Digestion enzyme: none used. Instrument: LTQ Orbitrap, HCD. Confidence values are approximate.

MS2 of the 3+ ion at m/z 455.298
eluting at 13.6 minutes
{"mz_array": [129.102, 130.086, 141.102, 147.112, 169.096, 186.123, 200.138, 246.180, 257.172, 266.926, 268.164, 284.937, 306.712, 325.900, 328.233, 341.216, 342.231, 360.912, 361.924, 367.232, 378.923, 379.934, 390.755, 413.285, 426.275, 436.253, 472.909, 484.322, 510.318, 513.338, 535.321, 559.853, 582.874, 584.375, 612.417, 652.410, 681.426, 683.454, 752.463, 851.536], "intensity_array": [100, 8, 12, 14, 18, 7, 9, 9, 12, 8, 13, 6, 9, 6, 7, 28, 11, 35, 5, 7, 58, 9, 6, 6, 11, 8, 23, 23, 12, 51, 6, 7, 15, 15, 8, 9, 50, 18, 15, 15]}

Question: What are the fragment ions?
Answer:
147.112: y(1)
246.180: y(2)
584.375: y(6)
681.426: y(7)
341.216: y(7)^2
752.463: y(8)
582.874: y(12)^2
200.138: b(2)
612.417: b(6)
306.712: b(6)^2
683.454: b(7)
342.231: b(7)^2
390.755: b(8)^2
851.536: b(9)
426.275: b(9)^2
510.318: b(11)^2
559.853: b(12)^2
129.102: y(1)-18
130.086: y(1)-17
141.102: AP-28 internal
169.096: AP internal
186.123: KG internal
268.164: VAP internal
367.232: PAVV internal
413.285: GKKV internal
436.253: PAPAV internal
535.321: PAPAVV internal

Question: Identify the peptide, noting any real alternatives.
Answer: AKGKKVAPAPAVVK 0.99

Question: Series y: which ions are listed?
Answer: y1, y2, y6, y7, y8 and y12.

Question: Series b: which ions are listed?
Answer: b2, b6, b7, b8, b9, b11 and b12.

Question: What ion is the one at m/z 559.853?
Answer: It is b(12)^2 at m/z 559.853: the first 12 residues (AKGKKVAPAPAV), charge 2+.